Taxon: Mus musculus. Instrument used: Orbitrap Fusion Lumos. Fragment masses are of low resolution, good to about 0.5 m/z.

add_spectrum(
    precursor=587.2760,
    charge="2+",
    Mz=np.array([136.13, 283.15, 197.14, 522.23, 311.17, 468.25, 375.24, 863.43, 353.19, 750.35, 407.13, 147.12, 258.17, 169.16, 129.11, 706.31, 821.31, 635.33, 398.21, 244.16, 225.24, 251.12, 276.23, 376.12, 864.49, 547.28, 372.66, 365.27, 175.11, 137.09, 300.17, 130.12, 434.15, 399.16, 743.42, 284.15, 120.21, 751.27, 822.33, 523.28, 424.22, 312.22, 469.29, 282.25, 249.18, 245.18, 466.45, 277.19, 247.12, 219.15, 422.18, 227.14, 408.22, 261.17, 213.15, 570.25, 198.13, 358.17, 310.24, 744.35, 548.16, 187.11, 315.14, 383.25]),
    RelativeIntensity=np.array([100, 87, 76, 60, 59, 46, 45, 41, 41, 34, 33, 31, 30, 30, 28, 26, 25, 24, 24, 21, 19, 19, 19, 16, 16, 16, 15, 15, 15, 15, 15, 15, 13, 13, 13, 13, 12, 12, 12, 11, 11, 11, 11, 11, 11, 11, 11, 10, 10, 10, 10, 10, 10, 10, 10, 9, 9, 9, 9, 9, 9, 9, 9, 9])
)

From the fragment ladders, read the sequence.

With m/z 587.2760 and charge 2+, the precursor has a neutral mass of 1172.537 Da.

The y series is read from the C-terminus and starts from water plus a proton (19.018):
y1 147.12: +128.10 = K/Q
y2 276.23: +129.11 = E
y3 407.13: +130.90 = M
y4 522.23: +115.10 = D
y5 635.33: +113.10 = L/I
y6 706.31: +70.98 = A
y7 821.31: +115.00 = D
MH+ - last y ion: 352.23 = residues not identified by this step

In the b series, reading runs from the N-terminus and begins at a proton (1.007):
b2 225.24: +224.23 = a gap consistent with H + S
b3 353.19: +127.95 = K/Q
b4 468.25: +115.06 = D

That gives <224.23>(K/Q)DALDME(K/Q); these steps do not settle the rest. Any L could be I.

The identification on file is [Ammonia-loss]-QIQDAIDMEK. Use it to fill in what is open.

224.23: [Ammonia-loss]-QI, 224.116 by calculation
Its calculated mass is 1172.538 Da, and the precursor gives 1172.537.

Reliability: very high, 99%
Peak labels:
147.12 → y1 +K
276.23 → y2 +E
407.13 → y3 +M
522.23 → y4 +D
635.33 → y5 +I
706.31 → y6 +A
821.31 → y7 +D
225.24 → b2 +[Ammonia-loss]-QI
353.19 → b3 +Q
468.25 → b4 +D
129.11 → y1-H2O
258.17 → y2-H2O
750.35 → b7-NH3
197.14 → a2
408.22 → y3 isotope
469.29 → b4 isotope
523.28 → y4 isotope
751.27 → b7-NH3 isotope
822.33 → y7 isotope